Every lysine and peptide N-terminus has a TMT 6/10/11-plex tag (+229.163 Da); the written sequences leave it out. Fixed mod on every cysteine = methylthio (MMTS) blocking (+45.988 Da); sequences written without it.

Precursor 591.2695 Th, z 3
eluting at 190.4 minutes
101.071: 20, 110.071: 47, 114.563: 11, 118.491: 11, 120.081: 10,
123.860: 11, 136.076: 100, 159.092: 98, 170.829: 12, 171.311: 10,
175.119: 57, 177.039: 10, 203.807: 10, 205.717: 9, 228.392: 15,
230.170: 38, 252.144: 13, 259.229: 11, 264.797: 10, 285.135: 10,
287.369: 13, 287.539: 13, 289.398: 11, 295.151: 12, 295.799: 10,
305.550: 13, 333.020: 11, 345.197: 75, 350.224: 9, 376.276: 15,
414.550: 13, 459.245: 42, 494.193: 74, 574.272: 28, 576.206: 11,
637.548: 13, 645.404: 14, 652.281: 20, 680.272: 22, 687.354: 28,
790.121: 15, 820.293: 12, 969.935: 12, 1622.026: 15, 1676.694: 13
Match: N[Deamidated]CWQNYLDFHR
Conf.: 0.99
PTMs: deamidation on N1
Molecular formula: C76[13C]4H111N20[15N]O21S2
Monoisotopic mass: 1770.7809 Da
Precursor error: +3.2 ppm
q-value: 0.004
From protein: Cytochrome c oxidase subunit 6B1 (UPK1A, A0A5F9D5E2)
Protein's organism: Oryctolagus cuniculus
Observed mass: 1770.787 Da
Stretches of unproven order: Q4-Y6, F9-H10
Peak labels: imm. Q = 101.071, imm. H = 110.071, imm. F = 120.081, imm. Y = 136.076, imm. W = 159.092, y1 = 175.119, intact tag = 230.170, internal FH = 285.135, y2-17 = 295.151, b1 = 345.197, y3 = 459.245, b2 = 494.193, y4 = 574.272, a3 = 652.281, b3 = 680.272, y5 = 687.354

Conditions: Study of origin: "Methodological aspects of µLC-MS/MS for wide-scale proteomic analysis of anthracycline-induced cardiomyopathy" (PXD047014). Species of origin: Oryctolagus cuniculus. Recorded for this sample: strain: New Zealand White; material: left ventricular myocardium; tmt channels: daunorubicin-treated and saline control, 3 animals each. The enzyme used for digestion was trypsin. Instrument: Q Exactive; fragmentation: HCD.